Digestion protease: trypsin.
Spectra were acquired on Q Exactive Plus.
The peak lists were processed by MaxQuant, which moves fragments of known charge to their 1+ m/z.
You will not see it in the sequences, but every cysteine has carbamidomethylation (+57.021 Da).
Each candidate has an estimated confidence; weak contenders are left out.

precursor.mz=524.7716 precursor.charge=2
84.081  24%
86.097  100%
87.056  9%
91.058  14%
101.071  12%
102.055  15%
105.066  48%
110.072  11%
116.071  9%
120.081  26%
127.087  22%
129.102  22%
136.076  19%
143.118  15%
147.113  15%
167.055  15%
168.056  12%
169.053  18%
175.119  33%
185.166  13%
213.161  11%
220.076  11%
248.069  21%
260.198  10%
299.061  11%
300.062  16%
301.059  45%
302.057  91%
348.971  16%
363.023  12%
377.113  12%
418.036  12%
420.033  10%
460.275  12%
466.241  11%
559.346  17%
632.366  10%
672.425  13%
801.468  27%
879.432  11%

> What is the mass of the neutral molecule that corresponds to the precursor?
Subtract 1.00728 from the m/z and multiply the result by 2: 1047.529 Da.

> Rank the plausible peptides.
SCEIVAELK
ID confidence: very strong, 99%

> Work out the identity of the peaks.
K-NH3 immonium at 84.081, L/I immonium at 86.097, E immonium at 102.055, y1-H2O+ at 129.102, y1+ at 147.113, a2+ at 220.076, b2+ at 248.069, y2+ at 260.198, b3+ at 377.113, y4+ at 460.275, y5+ at 559.346, y6+ at 672.425, y7+ at 801.468

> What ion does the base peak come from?
Peak at m/z 86.097, assigned L/I immonium: the immonium ion of leucine or isoleucine.